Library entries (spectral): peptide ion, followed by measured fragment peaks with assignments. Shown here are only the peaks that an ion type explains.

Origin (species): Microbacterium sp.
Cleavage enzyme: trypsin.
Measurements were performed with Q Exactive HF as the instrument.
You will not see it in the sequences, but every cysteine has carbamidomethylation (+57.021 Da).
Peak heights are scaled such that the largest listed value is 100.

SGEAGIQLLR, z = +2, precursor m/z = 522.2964
(86.097 : 29) (Imm-L/I)
(102.055 : 49) (Imm-E)
(117.066 : 11) (a2)
(145.061 : 57) (b2)
(175.119 : 38) (y1)
(187.071 : 13) (int. GE)
(201.087 : 15) (int. EA)
(274.104 : 46) (b3)
(401.288 : 15) (y3)
(529.346 : 49) (y4)
(642.430 : 27) (y5)
(699.449 : 100) (y6)
(770.489 : 73) (y7)
Confidence: 0.99